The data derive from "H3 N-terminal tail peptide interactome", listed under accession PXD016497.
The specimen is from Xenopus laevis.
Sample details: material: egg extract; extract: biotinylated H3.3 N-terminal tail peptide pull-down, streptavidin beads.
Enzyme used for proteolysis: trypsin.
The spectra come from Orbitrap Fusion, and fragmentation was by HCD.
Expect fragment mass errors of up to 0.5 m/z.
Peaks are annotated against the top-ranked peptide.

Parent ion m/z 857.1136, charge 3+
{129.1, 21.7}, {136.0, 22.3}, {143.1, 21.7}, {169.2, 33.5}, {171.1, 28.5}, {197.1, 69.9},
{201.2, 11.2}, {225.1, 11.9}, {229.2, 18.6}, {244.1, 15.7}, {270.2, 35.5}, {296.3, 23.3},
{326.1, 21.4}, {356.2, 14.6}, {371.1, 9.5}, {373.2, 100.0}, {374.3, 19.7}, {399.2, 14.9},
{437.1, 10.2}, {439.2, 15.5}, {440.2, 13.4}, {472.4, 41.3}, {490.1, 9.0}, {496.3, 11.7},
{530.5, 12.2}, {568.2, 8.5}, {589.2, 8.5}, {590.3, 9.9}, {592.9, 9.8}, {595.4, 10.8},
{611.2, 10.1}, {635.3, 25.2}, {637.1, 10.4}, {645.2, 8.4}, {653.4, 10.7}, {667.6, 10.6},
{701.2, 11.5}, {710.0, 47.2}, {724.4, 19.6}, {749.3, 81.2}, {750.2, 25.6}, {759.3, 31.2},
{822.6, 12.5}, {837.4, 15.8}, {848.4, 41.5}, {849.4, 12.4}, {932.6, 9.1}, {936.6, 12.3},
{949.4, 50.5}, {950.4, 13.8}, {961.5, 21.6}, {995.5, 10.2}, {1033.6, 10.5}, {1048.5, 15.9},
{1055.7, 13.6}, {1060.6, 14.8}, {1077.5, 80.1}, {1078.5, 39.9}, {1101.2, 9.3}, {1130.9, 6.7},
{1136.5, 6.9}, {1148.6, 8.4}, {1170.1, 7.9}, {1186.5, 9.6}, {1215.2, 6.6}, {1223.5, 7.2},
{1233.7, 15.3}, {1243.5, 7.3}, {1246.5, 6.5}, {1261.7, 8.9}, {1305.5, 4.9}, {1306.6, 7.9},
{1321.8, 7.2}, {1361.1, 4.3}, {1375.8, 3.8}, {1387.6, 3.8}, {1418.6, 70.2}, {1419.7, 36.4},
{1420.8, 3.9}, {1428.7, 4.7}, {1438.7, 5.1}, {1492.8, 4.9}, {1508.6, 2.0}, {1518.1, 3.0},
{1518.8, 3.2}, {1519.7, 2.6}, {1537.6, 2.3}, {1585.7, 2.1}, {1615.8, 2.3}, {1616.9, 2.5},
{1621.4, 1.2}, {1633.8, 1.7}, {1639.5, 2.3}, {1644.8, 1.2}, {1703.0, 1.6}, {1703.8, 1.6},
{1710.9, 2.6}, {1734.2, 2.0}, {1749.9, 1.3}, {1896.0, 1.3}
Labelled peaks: 373.2 = y3, 472.4 = y4, 635.3 = y5, 749.3 = y6, 848.4 = y7, 949.4 = y8, 1077.5 = y9, 1233.7 = y11, 1518.8 = y14, 1633.8 = y15, 171.1 = b2, 270.2 = b3, 399.2 = b4, 496.3 = b5, 595.4 = b6, 724.4 = b7, 837.4 = b8, 936.6 = b9, 1492.8 = b15, 356.2 = y3-NH3, 1615.8 = y15-H2O, 1033.6 = b10-H2O, 1148.6 = b11-NH3, 1375.8 = b14-H2O, 143.1 = a2, 136.0 = imm. Y, 374.3 = y3 13C, 750.2 = y6 13C, 849.4 = y7 13C, 950.4 = y8 13C, 1078.5 = y9 13C, 1519.7 = y14 13C
Sequences that fit:
* GIVEPVEIVDNGNGVQTVNYVPTR - near certain
Modifications: none | Precursor error: +0.2 ppm | Backbone bonds with an ion: 17 of 23 | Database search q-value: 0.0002